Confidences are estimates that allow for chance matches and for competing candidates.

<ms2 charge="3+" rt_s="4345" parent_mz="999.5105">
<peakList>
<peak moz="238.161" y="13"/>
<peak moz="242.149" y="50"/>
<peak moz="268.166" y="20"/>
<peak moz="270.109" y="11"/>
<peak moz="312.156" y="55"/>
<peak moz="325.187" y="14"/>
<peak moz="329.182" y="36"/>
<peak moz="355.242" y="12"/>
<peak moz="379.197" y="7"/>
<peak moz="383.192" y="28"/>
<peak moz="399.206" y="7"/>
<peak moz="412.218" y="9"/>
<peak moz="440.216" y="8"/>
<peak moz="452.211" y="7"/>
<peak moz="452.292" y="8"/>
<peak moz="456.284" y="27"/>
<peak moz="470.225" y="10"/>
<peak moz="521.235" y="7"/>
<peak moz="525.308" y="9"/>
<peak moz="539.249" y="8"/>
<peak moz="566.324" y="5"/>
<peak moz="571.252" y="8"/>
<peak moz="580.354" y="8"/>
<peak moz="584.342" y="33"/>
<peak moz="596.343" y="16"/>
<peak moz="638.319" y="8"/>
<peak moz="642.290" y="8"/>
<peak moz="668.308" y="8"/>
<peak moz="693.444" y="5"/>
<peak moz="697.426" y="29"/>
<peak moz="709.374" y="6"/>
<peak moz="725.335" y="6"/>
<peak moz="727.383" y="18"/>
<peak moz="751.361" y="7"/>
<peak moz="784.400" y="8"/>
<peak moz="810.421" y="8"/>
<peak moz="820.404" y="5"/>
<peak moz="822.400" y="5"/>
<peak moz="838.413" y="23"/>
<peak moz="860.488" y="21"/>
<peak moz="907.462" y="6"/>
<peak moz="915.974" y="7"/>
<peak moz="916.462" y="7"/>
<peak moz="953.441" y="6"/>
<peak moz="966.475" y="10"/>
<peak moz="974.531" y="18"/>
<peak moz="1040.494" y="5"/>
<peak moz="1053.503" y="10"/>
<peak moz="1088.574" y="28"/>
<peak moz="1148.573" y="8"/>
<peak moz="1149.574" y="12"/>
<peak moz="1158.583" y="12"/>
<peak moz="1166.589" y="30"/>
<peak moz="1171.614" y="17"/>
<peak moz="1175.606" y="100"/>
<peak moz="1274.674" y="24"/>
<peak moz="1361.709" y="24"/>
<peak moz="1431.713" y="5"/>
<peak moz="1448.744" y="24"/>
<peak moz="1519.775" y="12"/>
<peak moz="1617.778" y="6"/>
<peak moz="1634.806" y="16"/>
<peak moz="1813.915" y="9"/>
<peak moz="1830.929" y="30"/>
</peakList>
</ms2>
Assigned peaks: 242.149 (y(2)), 268.166 (int(PVA)), 270.109 (int(GPD)), 312.156 (b(3)-NH3), 325.187 (int(VQP)), 329.182 (b(3)), 383.192 (int(PDGL)), 399.206 (int(PVAM)), 456.284 (y(4)), 470.225 (int(PVDAS)), 525.308 (b(5)), 566.324 (y(5)-H2O), 584.342 (y(5)), 596.343 (b(6)), 697.426 (y(6)), 709.374 (b(7)-H2O), 727.383 (b(7)), 784.400 (b(8)), 860.488 (y(7)), 907.462 (y(17)-NH3++), 915.974 (y(17)++), 974.531 (y(8)), 1053.503 (b(11)), 1088.574 (y(9)), 1148.573 (b(12)-H2O), 1149.574 (b(12)-H2O isotope), 1158.583 (y(10)-NH3), 1166.589 (b(12)), 1175.606 (y(10)), 1274.674 (y(11)), 1361.709 (y(12)), 1431.713 (y(13)-NH3), 1448.744 (y(13)), 1519.775 (y(14)), 1634.806 (y(15)), 1813.915 (y(17)-NH3), 1830.929 (y(17))
Leading candidate: TVQPVAMGPDGLPVDASSVSNNYIQTLGR[+10.0083] [firm]
Molecular formula: C122[13C]6H208N32[15N]4O44S | Precursor error: +4.9 ppm | Matched intensity: 77% | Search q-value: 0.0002 | Organism: Homo sapiens | Observed mass: 2995.510 Da | Order not fixed by the main ion series: T1-Q3, P4-V5, P9-G11, P13-V14, T26-L27, G28-R29

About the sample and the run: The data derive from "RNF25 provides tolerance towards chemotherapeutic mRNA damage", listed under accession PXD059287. Source species: Homo sapiens. For digestion, trypsin was used. Instrument: Q Exactive Plus, HCD.